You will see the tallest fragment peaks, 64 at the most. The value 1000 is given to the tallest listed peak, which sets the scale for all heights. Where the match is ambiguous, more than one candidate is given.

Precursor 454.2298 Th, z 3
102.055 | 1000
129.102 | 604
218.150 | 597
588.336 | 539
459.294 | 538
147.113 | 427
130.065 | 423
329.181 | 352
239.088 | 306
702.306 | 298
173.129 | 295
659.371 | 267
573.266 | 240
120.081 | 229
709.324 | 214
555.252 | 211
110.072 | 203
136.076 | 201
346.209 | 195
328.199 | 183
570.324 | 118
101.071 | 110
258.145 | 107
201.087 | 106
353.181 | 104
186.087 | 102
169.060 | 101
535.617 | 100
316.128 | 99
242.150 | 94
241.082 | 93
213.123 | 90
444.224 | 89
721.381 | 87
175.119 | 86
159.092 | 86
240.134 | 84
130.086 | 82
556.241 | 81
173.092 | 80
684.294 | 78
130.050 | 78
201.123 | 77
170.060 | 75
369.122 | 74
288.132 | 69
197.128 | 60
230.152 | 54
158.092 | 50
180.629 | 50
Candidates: {"KEWEEAELQAK": "99%"}
Modified residues: none | Precursor error: +0.4 ppm | Explained intensity: 69% | Measured neutral mass: 1359.668 Da | Residues whose order the peaks leave open: K1-E2
Fragment matches: {"Q immonium": 101.071, "E immonium": 102.055, "y1-18": 129.102, "y1-17": 130.086, "y1": 147.113, "W immonium": 159.092, "int(EA-28)": 173.092, "int(EA)": 201.087, "y2-17": 201.123, "y2": 218.150, "y4^2": 230.152, "b2-18": 240.134, "int(LQ)": 242.150, "b2": 258.145, "int(EW-28)": 288.132, "int(EW)": 316.128, "y3-18": 328.199, "y3-17": 329.181, "y3": 346.209, "b3": 444.224, "y4": 459.294, "b4-18": 555.252, "b4-17": 556.241, "y5-18": 570.324, "b4": 573.266, "y5": 588.336, "y6": 659.371, "b5-18": 684.294, "b5": 702.306}

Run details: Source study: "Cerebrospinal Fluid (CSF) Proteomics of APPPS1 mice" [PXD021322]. Origin (species): Mus musculus. Cleaved with trypsin. Recorded with HCD fragmentation (instrument: Q Exactive).